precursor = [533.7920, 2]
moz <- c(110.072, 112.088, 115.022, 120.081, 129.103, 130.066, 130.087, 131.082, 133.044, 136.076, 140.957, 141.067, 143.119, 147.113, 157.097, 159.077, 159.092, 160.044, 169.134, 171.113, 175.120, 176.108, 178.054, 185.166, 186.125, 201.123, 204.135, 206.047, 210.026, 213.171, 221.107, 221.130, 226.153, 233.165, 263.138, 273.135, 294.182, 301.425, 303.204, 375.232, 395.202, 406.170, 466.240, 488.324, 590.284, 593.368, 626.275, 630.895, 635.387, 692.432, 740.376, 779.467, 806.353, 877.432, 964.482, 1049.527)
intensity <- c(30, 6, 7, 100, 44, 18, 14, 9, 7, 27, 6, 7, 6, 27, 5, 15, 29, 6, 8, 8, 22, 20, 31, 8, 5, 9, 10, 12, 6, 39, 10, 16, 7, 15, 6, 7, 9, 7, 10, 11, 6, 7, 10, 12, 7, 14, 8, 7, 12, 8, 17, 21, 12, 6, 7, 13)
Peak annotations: 147.113 -> y1 +K, 294.182 -> y2 +F, 593.368 -> y5 +SVL, 692.432 -> y6 +V, 779.467 -> y7 +S, 159.077 -> b2 +AS, 129.103 -> y1-H2O, 130.087 -> y1-NH3, 488.324 -> y4-H2O, 141.067 -> b2-H2O, 131.082 -> a2, 120.081 -> imm(F)
Proposed sequence: ASESVSVLFK (almost certain, 99%)
Mods: none | Molecular formula: C48H79N11O16 | Theoretical neutral mass: 1065.5706 Da | Precursor error: -1.1 ppm | Matched intensity: 35% | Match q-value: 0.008 | Source protein: CMP-sialic acid transporter (slc35a1, B3DIQ6) | Observed mass: 1065.569 Da | Stretches of unproven order: A1-S2, S6-L8

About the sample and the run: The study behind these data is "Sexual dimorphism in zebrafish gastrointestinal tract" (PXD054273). The sample derives from Danio rerio. Experimental condition: material: gastrointestinal tract. The proteins underwent trypsin digestion. These are HCD spectra acquired on Q Exactive HF.